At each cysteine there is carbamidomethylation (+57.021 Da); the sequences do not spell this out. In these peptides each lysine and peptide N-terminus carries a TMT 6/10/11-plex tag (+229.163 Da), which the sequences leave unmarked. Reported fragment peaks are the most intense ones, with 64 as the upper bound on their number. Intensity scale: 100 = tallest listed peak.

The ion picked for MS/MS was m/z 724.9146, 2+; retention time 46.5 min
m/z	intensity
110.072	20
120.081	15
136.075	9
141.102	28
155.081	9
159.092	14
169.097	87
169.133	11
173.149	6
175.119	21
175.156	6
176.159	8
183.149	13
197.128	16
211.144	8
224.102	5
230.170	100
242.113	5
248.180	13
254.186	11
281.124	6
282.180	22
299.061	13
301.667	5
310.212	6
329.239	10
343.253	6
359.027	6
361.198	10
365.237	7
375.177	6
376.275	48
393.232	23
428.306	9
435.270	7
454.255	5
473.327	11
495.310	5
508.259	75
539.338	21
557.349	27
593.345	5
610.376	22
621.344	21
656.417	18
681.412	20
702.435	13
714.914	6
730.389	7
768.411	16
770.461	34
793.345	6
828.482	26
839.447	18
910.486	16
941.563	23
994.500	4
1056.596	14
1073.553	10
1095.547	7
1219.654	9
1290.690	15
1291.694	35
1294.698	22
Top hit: YDIFAAYK (confidence 99%)
Elemental formula: C65[13C]8H107N11[15N]2O17
Intensity explained: 45%
Backbone bonds with an ion: 7 of 7
Organism: Oceanidesulfovibrio marinus
Order not fixed by the main ion series: none
Marked peaks:
110.072	20	none
120.081	15	immonium F
136.075	9	immonium Y
141.102	28	none
155.081	9	none
159.092	14	none
169.097	87	none
169.133	11	none
173.149	6	none
175.119	21	none
175.156	6	none
176.159	8	none
183.149	13	none
197.128	16	none
211.144	8	none
224.102	5	none
230.170	100	tag ion
242.113	5	none
248.180	13	none
254.186	11	none
281.124	6	none
282.180	22	none
299.061	13	none
301.667	5	none
310.212	6	none
329.239	10	none
343.253	6	none
359.027	6	none
361.198	10	none
365.237	7	a1
375.177	6	none
376.275	48	y1
393.232	23	b1
428.306	9	none
435.270	7	none
454.255	5	none
473.327	11	none
495.310	5	none
508.259	75	b2
539.338	21	y2
557.349	27	none
593.345	5	a3
610.376	22	y3
621.344	21	b3
656.417	18	none
681.412	20	y4
702.435	13	none
714.914	6	none
730.389	7	none
768.411	16	b4
770.461	34	none
793.345	6	none
828.482	26	y5
839.447	18	b5
910.486	16	b6
941.563	23	y6
994.500	4	none
1056.596	14	y7
1073.553	10	b7
1095.547	7	none
1219.654	9	none
1290.690	15	none
1291.694	35	none
1294.698	22	none

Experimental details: The sample under study is from Oceanidesulfovibrio marinus. Protease: trypsin. MS2 spectra: HCD, acquired on Q Exactive Plus.